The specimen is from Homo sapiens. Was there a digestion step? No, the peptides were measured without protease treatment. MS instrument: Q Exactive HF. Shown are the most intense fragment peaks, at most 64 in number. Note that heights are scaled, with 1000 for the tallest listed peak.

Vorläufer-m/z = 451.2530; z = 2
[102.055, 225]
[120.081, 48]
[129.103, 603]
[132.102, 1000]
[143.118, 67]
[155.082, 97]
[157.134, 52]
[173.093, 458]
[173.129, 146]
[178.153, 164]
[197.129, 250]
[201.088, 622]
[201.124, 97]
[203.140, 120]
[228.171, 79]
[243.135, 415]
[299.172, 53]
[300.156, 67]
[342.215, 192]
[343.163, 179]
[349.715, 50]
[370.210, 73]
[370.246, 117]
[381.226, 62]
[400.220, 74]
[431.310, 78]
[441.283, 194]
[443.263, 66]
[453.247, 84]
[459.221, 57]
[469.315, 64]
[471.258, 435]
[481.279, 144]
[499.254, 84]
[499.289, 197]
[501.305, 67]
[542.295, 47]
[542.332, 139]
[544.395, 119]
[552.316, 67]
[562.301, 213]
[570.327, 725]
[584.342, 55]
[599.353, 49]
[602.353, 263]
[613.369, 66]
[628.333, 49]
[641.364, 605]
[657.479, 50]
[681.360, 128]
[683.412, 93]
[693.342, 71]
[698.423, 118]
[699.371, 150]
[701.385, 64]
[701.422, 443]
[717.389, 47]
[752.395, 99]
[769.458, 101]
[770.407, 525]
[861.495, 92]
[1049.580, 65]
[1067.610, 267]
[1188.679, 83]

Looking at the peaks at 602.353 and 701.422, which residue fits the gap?
The gap equals 99.069 and corresponds to valine (V), which has a residue mass of 99.068.

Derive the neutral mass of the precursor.
Mass (neutral) 900.491 Da, computed as (m/z − 1.00728) × 2.

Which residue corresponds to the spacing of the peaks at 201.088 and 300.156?
Gap: 99.068 | Match: valine (V) | Residue mass: 99.068

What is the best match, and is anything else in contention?
  AEVKAAAEI (high)

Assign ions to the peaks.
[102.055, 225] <immonium E>
[120.081, 48] <unknown>
[129.103, 603] <unknown>
[132.102, 1000] <y1>
[143.118, 67] <unknown>
[155.082, 97] <unknown>
[157.134, 52] <unknown>
[173.093, 458] <a2>
[173.129, 146] <unknown>
[178.153, 164] <unknown>
[197.129, 250] <unknown>
[201.088, 622] <b2>
[201.124, 97] <unknown>
[203.140, 120] <unknown>
[228.171, 79] <VK internal>
[243.135, 415] <y2-H2O>
[299.172, 53] <unknown>
[300.156, 67] <b3>
[342.215, 192] <KAAA internal>
[343.163, 179] <AAAE internal>
[349.715, 50] <unknown>
[370.210, 73] <unknown>
[370.246, 117] <VKAA internal>
[381.226, 62] <unknown>
[400.220, 74] <unknown>
[431.310, 78] <unknown>
[441.283, 194] <unknown>
[443.263, 66] <unknown>
[453.247, 84] <unknown>
[459.221, 57] <unknown>
[469.315, 64] <unknown>
[471.258, 435] <unknown>
[481.279, 144] <b5-H2O>
[499.254, 84] <unknown>
[499.289, 197] <b5>
[501.305, 67] <unknown>
[542.295, 47] <unknown>
[542.332, 139] <a6>
[544.395, 119] <unknown>
[552.316, 67] <b6-H2O>
[562.301, 213] <unknown>
[570.327, 725] <b6>
[584.342, 55] <y6-H2O>
[599.353, 49] <unknown>
[602.353, 263] <y6>
[613.369, 66] <a7>
[628.333, 49] <unknown>
[641.364, 605] <b7>
[657.479, 50] <unknown>
[681.360, 128] <unknown>
[683.412, 93] <y7-H2O>
[693.342, 71] <unknown>
[698.423, 118] <unknown>
[699.371, 150] <unknown>
[701.385, 64] <unknown>
[701.422, 443] <y7>
[717.389, 47] <unknown>
[752.395, 99] <b8-H2O>
[769.458, 101] <unknown>
[770.407, 525] <b8>
[861.495, 92] <unknown>
[1049.580, 65] <unknown>
[1067.610, 267] <unknown>
[1188.679, 83] <unknown>

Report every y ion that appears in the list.
y1, y6 and y7.

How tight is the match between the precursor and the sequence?
Computed m/z 451.2531, giving -0.2 ppm error.

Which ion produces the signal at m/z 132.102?
The ion observed at m/z 132.102 is y1. It represents the last residue (I), charge 1+.